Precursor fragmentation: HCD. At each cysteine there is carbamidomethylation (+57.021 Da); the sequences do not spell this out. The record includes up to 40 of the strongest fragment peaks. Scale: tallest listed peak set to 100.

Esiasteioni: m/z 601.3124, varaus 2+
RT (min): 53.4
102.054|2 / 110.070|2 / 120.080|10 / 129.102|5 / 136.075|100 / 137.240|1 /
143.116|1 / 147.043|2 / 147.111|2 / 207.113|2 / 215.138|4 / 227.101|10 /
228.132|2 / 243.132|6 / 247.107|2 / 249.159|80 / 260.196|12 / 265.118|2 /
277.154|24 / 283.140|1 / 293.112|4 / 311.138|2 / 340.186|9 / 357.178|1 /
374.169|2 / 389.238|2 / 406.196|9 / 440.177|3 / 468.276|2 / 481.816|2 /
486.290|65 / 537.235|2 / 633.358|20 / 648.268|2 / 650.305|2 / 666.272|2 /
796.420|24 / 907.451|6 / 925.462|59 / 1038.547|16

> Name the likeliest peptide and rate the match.
* YLEYFPELK (0.99)

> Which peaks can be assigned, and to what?
102.054: imm(E)
120.080: imm(F)
129.102: y(1)-H2O
136.075: imm(Y)
147.111: y(1)
215.138: internal LE-CO
227.101: internal PE
243.132: internal LE
249.159: a(2)
260.196: y(2)
265.118: internal EY-CO
277.154: b(2)
293.112: internal EY
311.138: internal YF
340.186: internal PEL
374.169: internal FPE
389.238: y(3)
406.196: b(3)
440.177: internal EYF
468.276: y(4)-H2O
486.290: y(4)
537.235: internal EYFP
633.358: y(5)
796.420: y(6)
907.451: y(7)-H2O
925.462: y(7)
1038.547: y(8)

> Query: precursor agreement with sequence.
The theoretical m/z is 601.3106, which gives an error of +3.0 ppm.

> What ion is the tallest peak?
Ion imm(Y) is the peak at m/z 136.075: the immonium ion of tyrosine.

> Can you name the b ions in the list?
b2 and b3.